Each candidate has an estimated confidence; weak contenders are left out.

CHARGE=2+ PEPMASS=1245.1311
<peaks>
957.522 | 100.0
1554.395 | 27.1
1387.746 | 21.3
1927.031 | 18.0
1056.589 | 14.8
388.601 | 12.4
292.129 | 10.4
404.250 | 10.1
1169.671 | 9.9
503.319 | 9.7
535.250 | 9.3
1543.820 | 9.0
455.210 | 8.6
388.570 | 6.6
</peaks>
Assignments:
ion	m/z
y4	404.250
y5 +V	503.319
y9	957.522
y10 +V	1056.589
y11 +L	1169.671
y13 +SM	1387.746
y15 +GV	1543.820
y19	1927.031
b3 +GYA	292.129
PIED internal	455.210
Best hit: GYAAAEPTANGVSMLVPIEDVGSLK
Estimated probability: 0.90
Alternative assignments: none
Modified residues: none | Mass error: -1.7 ppm | Explained intensity: 79% | Bond coverage: 9 of 24 | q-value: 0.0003 | From protein: Neutral amino acid transporter B(0) (SLC1A5, Q95JC7) | Protein positions: 12-36 | Measured neutral mass: 2488.248 Da | Order taken from the database: G1-A3, A4-E6, P7-N10, G11-V12, S13-M14, P17-D20, G22-K25

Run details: The sample analysed here came from Bos taurus. Experimental condition: strain: TBL20 (BL20 infected with Theileria annulata Hissar); material: extracellular vesicles from culture supernatant; treatment: Theileria annulata infection; time: 12 hours conditioning; medium: RPMI with 20% EV-depleted fetal calf serum; extract: ultracentrifugation EV pellet, tryptic digest. Peptides were generated by digestion with trypsin. What were the spectra measured on? Q Exactive.